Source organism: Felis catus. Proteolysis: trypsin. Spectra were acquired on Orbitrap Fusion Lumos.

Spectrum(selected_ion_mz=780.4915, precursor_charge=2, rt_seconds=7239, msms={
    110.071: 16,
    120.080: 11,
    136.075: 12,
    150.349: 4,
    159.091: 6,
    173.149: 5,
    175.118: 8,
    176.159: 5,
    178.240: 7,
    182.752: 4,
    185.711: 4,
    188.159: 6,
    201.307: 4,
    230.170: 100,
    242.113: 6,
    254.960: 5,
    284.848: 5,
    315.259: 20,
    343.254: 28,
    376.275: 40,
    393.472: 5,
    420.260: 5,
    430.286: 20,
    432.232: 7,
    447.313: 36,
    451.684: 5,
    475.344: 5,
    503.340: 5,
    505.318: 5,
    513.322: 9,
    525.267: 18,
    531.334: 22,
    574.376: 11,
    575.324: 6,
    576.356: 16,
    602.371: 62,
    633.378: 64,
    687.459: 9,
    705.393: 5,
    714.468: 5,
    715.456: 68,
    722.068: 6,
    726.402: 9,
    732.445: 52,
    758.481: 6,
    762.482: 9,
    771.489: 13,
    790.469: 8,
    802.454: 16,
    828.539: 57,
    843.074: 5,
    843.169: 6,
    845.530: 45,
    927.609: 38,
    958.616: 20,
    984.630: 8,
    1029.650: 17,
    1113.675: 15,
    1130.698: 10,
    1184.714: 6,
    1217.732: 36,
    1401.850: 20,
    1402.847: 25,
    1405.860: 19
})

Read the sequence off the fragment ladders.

The precursor sits at m/z 780.4915 with charge 2+, so the neutral mass is 1558.968 Da.

y ladder, read from the C-terminal end, beginning with water plus a proton (19.018):
y1 376.275: +357.257 = K(+229.16)
y2 447.313: +71.038 = A
y3 576.356: +129.043 = E
y4 633.378: +57.022 = G
y5 732.445: +99.067 = V
y6 845.530: +113.085 = L/I
y7 958.616: +113.086 = L/I
y8 1029.650: +71.034 = A
y9 1130.698: +101.048 = T
y10 1217.732: +87.034 = S
From the final y ion to the full peptide (MH+): 342.24 = L/I with the terminal +229.16

b series, read from the N-terminus, starting from a proton (1.007):
b1 343.254: +342.247 = L/I with the terminal +229.16
b2 430.286: +87.032 = S
b3 531.334: +101.048 = T
b4 602.371: +71.037 = A
b5 715.456: +113.085 = L/I
b6 828.539: +113.083 = L/I
b7 927.609: +99.070 = V
b8 984.630: +57.021 = G
b9 1113.675: +129.045 = E
b10 1184.714: +71.039 = A
Remaining mass between the last b ion and MH+ - H2O: 357.25 = K(+229.16)

Peptide: [TMT6plex]-LSTAILVGEAK[TMT6plex] | calculated mass: 1558.970 Da. The masses do not tell L from I, so that choice is not read from the ladders.

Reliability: confident, 99%
Peak annotations: 230.170: intact tag, 315.259: a1, 343.254: b1, 376.275: y1, 430.286: b2, 447.313: y2, 503.340: a3, 513.322: b3-H2O, 531.334: b3, 574.376: a4, 576.356: y3, 602.371: b4, 633.378: y4, 687.459: a5, 715.456: b5, 732.445: y5, 771.489: prec-H2O 2+, 828.539: b6, 845.530: y6, 927.609: b7, 958.616: y7, 984.630: b8, 1029.650: y8, 1113.675: b9, 1130.698: y9, 1184.714: b10, 1217.732: y10